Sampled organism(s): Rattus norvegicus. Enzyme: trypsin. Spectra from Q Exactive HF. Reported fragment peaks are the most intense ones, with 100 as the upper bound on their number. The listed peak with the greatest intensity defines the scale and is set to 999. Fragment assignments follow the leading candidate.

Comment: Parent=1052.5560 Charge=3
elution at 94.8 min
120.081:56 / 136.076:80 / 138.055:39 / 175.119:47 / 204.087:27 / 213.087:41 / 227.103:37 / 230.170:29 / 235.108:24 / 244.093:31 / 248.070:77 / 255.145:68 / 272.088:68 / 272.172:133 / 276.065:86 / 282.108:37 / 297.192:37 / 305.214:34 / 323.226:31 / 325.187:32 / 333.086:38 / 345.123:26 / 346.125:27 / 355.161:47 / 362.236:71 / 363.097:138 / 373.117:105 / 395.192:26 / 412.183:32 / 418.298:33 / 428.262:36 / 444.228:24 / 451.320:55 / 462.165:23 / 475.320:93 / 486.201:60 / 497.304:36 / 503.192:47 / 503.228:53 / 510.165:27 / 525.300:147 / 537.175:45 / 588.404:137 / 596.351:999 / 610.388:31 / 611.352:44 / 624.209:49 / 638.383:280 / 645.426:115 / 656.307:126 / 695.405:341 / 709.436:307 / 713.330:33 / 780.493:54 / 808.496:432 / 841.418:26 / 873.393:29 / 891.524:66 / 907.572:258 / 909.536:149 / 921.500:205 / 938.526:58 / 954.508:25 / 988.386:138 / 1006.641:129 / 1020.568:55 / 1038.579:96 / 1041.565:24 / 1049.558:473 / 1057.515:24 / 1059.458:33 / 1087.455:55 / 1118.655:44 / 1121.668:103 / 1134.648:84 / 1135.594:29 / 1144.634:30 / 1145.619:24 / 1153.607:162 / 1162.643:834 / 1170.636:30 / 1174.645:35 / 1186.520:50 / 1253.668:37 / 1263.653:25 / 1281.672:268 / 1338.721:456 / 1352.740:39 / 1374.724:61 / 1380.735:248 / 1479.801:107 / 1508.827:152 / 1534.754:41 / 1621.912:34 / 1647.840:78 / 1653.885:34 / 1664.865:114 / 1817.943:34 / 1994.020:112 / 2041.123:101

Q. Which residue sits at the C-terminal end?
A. Arginine [R].

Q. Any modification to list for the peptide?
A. Reportable modification: yes; a TMTpro tag on the N-terminus, carbamidomethylation on C11, acetylation on K13 and carbamidomethylation on C15.

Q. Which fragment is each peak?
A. y1 (175.119), y2 (272.172), y4 (428.262), y6 (596.351), y7 (709.436), y9 (907.572), y10 (1006.641), y11 (1121.668), y13 (1338.721), y14 (1508.827), y15 (1621.912), y18 (1994.020), b1 (362.236), b2 (525.300), b3 (638.383), b4 (695.405), b6 (921.500), b7 (1049.558), b8 (1162.643), b10 (1374.724), b11 (1534.754), b12 (1647.840), b13 (1817.943), y2-NH3 (255.145), b8-H2O (1144.634), b8-NH3 (1145.619), a2 (497.304), a3 (610.388), a8 (1134.648), internal PD (213.087), internal PE (227.103), internal DC(cam)-CO (248.070), internal DC(cam) (276.065), internal PAGV (325.187), internal GC(cam)D (333.086), internal PEQ (355.161), internal PDC(cam) (373.117), internal GPEQ (412.183), internal C(cam)LK(ac) (444.228), internal LPDC(cam) (486.201), internal K(ac)GC(cam)D (503.192), internal PDC(cam)LK(ac) (656.307), internal PDC(cam)LK(ac)G (713.330), immonium Y (136.076), cleaved tag (305.214)

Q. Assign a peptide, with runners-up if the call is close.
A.
* (tmtpro)-GYLGPEQLPDC(cam)LK(ac)GC(cam)DVVVIPAGVPR 90%

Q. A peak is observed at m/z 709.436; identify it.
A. The identity of the m/z 709.436 peak is y7: the last 7 residues (IPAGVPR), charge 1+.